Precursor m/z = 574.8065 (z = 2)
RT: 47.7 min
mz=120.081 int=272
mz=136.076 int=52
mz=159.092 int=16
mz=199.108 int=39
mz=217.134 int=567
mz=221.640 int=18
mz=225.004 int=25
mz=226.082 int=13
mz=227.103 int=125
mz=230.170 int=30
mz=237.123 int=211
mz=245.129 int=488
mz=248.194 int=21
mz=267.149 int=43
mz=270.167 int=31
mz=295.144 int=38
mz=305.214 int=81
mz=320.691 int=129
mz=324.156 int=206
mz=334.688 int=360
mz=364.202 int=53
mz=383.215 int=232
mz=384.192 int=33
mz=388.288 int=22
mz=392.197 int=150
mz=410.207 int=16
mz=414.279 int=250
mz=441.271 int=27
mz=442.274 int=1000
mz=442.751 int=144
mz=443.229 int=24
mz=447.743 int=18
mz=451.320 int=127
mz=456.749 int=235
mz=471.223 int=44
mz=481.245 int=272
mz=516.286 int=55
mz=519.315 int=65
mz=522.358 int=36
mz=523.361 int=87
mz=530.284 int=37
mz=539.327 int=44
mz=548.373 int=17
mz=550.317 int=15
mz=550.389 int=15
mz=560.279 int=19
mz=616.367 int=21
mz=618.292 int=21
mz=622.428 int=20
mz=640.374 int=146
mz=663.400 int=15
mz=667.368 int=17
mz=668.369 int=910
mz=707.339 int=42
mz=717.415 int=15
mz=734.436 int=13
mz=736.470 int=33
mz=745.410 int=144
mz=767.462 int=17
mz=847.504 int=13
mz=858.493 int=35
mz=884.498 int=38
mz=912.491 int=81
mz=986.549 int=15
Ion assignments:
- 237.12: y2
- 384.19: y3
- 481.25: y4
- 707.34: y6
- 442.27: b1
- 539.33: b2
- 668.37: b3
- 383.22: b4^2+
- 912.49: b5
- 456.75: b5^2+
- 530.28: b6^2+
- 447.74: b5-18^2+
- 414.28: a1
- 640.37: a3
- 884.50: a5
- 199.11: int(PE-28)
- 217.13: int(PF-28)
- 227.10: int(PE)
- 245.13: int(PF)
- 267.15: int(FF-28)
- 295.14: int(FF)
- 324.16: int(PEP)
- 392.20: int(PFF)
- 471.22: int(PEPF)
- 618.29: int(PEPFF)
- 120.08: F immonium
- 305.21: whole tag
Candidates, best first:
1. (tmtpro)-HPEPFFA - 0.98
PTMs: a TMTpro tag on the N-terminus; Explained intensity: 76%; Backbone bonds with an ion: 6 of 6; Protein match: NAD-dependent protein deacetylase sirtuin-2 (Sirt2, Q8VDQ8); Residues: 127-133; Measured neutral mass: 1147.598 Da; Peptide ends: one end was not made by the enzyme; Stretches of unproven order: none

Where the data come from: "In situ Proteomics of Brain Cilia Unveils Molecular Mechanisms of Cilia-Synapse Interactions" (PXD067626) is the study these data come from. Source species: Mus musculus. Experimental condition: extract: streptavidin-enriched biotinylated proteins; fraction: fraction 5. The proteins underwent trypsin digestion. Ions fragmented via HCD.